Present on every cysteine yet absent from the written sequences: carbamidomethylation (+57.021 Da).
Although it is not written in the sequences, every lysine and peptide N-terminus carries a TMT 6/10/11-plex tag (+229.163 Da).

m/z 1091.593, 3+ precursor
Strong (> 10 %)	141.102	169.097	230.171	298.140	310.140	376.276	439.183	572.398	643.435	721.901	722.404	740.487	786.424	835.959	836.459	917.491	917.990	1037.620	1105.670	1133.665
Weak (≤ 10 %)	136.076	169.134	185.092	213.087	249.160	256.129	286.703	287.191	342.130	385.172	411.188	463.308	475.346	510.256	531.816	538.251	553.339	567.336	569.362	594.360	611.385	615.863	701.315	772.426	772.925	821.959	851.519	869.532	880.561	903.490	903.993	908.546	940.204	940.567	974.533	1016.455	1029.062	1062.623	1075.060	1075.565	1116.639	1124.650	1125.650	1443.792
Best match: GPARPSLPGAPPDEVYLSDSPAEPAPVK (confidence 99%)
Theoretical neutral mass: 3271.7494 Da | Backbone bonds with an ion: 19 of 27 | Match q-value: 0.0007 | Order taken from the database: P2-R4, P5-L7, P8-G9, P12-D13, L17-D19
Assigned peaks: 376.276 = y1 | 475.346 = y2 | 572.398 = y3 | 286.703 = y3 2+ | 643.435 = y4 | 740.487 = y5 | 869.532 = y6 | 940.567 = y7 | 1037.620 = y8 | 1124.650 = y9 | 287.191 = b1 | 611.385 = b4 | 908.546 = b7 | 1062.623 = b9 | 531.816 = b9 2+ | 1133.665 = b10 | 567.336 = b10 2+ | 615.863 = b11 2+ | 721.901 = b13 2+ | 786.424 = b14 2+ | 835.959 = b15 2+ | 917.491 = b16 2+ | 1075.060 = b19 2+ | 851.519 = y6-H2O | 594.360 = b4-NH3 | 1116.639 = b10-NH3 | 880.561 = a7 | 1105.670 = a10 | 141.102 = internal PA-CO | 169.097 = internal PA | 185.092 = internal PS | 213.087 = internal PD | 256.129 = internal SPA | 298.140 = internal PAE | 310.140 = internal PPD | 342.130 = internal PDE | 385.172 = internal SPAE | 439.183 = internal PPDE | 538.251 = internal PPDEV | 701.315 = internal PPDEVY | 136.076 = imm(Y) | 230.171 = cleaved tag | 722.404 = b13 2+ isotope | 836.459 = b15 2+ isotope | 917.990 = b16 2+ isotope | 1075.565 = b19 2+ isotope | 1125.650 = y9 isotope

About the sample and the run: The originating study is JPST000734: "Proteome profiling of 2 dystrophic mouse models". Organism: Mus musculus. Proteolysis: trypsin. Note that the data were acquired on Q Exactive with HCD fragmentation.